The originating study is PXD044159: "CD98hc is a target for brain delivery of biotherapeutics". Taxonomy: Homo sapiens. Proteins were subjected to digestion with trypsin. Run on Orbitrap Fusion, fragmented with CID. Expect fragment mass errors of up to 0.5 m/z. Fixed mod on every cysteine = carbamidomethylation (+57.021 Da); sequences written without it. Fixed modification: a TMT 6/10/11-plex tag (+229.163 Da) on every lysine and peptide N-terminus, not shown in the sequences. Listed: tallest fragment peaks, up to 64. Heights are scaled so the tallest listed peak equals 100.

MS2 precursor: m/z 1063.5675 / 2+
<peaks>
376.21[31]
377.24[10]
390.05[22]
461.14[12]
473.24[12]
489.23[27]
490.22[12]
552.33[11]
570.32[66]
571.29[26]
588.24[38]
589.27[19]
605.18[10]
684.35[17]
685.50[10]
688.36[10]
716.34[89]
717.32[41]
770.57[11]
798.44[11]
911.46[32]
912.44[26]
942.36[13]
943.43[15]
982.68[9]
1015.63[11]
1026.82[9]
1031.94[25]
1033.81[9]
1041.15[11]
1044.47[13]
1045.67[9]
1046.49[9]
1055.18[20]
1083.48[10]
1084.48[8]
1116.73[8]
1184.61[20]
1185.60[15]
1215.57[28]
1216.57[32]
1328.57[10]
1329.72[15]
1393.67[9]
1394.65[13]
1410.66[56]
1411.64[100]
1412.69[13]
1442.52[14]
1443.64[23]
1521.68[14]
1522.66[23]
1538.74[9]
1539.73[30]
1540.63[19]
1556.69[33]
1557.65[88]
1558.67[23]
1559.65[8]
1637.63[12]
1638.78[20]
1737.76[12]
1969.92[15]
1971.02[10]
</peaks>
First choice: CVVQPETGDLNNPPK
Chance of being right: 0.99
Mods: only the fixed ones
Elemental formula: C86[13C]8H154N22[15N]2O29S
Calculated mass: 2125.1243 Da
Explained intensity: 55%
Backbone bonds with an ion: 11 of 14
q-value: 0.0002
Protein match: Inositol 1,4,5-trisphosphate-gated calcium channel ITPR1 (ITPR1, Q14643)
Taxon: Homo sapiens
Residues the ladder does not order: P5-E6, T7-D9
Labelled peaks:
  376.21 y_1
  473.24 y_2
  570.32 y_3
  684.35 y_4
  798.44 y_5
  911.46 y_6
  1184.61 y_9
  1410.66 y_11
  390.05 b_1
  489.23 b_2
  588.24 b_3
  716.34 b_4
  942.36 b_6
  1215.57 b_9
  1328.57 b_10
  1442.52 b_11
  1556.69 b_12
  552.33 y_3-18
  1393.67 y_11-17
  1521.68 y_12-17
  1539.73 b_12-17
  461.14 a_2
  688.36 a_4
  1083.48 y_8 or b_8-17
  1538.74 y_12 or b_12-18
  377.24 y_1 M+1
  571.29 y_3 M+1
  589.27 b_3 M+1
  685.50 y_4 M+1
  717.32 b_4 M+1
  1185.60 y_9 M+1
  1540.63 b_12-17 M+1